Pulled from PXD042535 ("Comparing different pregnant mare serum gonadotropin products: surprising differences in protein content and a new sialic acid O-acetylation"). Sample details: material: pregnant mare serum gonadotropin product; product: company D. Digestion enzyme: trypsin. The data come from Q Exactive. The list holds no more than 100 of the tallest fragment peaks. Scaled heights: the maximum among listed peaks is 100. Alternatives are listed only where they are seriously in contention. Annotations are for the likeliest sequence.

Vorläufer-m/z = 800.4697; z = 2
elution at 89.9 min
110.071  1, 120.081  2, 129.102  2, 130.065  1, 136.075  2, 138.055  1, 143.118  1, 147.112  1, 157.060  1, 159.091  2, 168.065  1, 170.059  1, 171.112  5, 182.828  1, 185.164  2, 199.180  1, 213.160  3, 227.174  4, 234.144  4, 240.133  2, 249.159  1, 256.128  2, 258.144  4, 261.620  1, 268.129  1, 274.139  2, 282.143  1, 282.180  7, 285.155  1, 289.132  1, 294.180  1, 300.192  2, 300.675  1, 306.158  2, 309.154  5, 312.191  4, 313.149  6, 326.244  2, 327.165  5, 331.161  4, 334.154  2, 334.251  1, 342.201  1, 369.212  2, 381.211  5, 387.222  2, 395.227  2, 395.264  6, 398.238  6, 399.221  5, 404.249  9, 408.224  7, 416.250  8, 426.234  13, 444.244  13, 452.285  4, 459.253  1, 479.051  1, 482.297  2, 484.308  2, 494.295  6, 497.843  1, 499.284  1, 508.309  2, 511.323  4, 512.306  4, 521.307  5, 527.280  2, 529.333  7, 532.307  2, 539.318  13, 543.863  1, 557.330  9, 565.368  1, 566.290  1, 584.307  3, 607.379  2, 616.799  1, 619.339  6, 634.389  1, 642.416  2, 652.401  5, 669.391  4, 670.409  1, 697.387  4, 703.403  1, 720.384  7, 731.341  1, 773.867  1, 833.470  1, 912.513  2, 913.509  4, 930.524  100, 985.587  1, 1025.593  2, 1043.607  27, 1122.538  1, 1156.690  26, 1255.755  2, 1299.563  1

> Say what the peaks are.
930.524 → y9
1043.607 → y10
1156.690 → y11
426.234 → b5-H2O
444.244 → b5
539.318 → b6-H2O
557.330 → b6
404.249 → y4
416.250 → a5
720.384 → y7
282.180 → int(SVL-H2O)
529.333 → a6
619.339 → y6
652.401 → b7-H2O
327.165 → b4-H2O
171.112 → b2
399.221 → int(PLTS)
312.191 → int(PLT)
258.144 → b3
227.174 → int(LL)
234.144 → y2
331.161 → int(GSSV)
213.160 → int(VL)
1255.755 → y12
642.416 → a7
129.102 → y1-H2O
274.139 → int(SSV)
256.128 → int(SSV-H2O)
1025.593 → y10-H2O
185.164 → int(VL-CO)
912.513 → y9-H2O
387.222 → y4-NH3
532.307 → y5
240.133 → b3-H2O
326.244 → int(VLL)
300.192 → int(SVL)
527.280 → int(PLTSQ)
670.409 → b7
294.180 → int(PLT-H2O)
147.112 → y1
143.118 → a2
199.180 → int(LL-CO)
833.470 → y8

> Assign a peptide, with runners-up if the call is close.
1) LGSSVLLPLTSQGISK, probability 99%

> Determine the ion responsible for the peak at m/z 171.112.
The peak at m/z 171.112 is the ion b2, which here means the first 2 residues (LG), charge 1+.